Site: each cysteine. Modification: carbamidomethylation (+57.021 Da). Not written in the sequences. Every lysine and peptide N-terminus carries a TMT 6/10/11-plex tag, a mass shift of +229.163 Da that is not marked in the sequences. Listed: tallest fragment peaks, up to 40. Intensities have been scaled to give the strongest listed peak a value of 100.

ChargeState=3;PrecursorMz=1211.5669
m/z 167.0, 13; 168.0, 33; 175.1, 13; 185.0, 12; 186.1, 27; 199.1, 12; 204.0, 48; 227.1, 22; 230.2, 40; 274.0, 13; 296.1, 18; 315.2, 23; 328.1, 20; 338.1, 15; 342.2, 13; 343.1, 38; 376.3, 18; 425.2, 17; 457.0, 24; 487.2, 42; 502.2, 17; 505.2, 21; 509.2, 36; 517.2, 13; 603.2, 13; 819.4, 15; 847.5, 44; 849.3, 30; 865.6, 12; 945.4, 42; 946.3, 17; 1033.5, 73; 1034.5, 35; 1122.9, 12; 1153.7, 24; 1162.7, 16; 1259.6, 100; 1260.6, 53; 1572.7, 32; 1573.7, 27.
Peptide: no peptide assigned

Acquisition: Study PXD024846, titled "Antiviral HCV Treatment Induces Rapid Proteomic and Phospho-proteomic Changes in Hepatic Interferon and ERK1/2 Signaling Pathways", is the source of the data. The biological material was derived from Homo sapiens. The sample: material: liver biopsy; clinical group: chronic hepatitis C virus infection; treatment: before and after direct-acting antiviral therapy mixed in TMT plex. The spectra were recorded on Orbitrap Fusion. The fragment scans are low resolution (about ±0.5 m/z).